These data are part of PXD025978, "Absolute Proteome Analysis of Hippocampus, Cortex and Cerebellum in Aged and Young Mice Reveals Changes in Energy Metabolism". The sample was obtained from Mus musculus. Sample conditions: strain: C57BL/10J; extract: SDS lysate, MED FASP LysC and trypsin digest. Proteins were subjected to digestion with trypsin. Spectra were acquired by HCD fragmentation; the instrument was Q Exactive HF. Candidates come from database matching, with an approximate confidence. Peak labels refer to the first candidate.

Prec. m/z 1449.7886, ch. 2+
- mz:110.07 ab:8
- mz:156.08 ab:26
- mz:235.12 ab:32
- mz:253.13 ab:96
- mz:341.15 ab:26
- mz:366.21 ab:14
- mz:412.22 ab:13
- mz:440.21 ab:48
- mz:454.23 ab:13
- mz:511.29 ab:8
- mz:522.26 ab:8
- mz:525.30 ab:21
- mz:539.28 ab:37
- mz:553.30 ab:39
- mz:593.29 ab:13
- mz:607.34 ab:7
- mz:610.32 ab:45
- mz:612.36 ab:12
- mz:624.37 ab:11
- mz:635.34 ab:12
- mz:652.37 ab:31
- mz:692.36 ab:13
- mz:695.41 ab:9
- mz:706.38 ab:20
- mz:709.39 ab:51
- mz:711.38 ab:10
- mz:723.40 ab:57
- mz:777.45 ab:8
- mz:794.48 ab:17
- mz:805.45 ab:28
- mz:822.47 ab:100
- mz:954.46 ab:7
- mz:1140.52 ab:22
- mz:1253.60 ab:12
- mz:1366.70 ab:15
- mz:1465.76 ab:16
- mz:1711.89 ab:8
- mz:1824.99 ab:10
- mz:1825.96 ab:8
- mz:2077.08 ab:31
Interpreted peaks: 156.08 is y(1), 253.13 is y(2), 366.21 is y(3), 612.36 is y(5), 454.23 is b(4), 553.30 is b(5), 652.37 is b(6), 723.40 is b(7), 822.47 is b(8), 235.12 is y(2)-18, 635.34 is b(6)-17, 706.38 is b(7)-17, 805.45 is b(8)-17, 525.30 is a(5), 624.37 is a(6), 695.41 is a(7), 794.48 is a(8), 341.15 is internal PEN, 412.22 is internal PNLS, 440.21 is internal PENV, 539.28 is internal PENVV, 610.32 is internal PENVVA, 110.07 is imm H
Match: LPENVVAVPNLSEAVQDADLLVFVIPH
Estimated probability: 90%
Chemical formula: C133H212N32O40
Monoisotopic mass: 2897.5539 Da
Precursor mass error: +3.0 ppm
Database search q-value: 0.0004
Protein match: Glycerol-3-phosphate dehydrogenase 1-like protein (Gpd1l, Q3ULJ0)
Residues: 71-97
Termini: one end was not made by the enzyme
Order taken from the database: L1-N4, P9-V22, F23-V24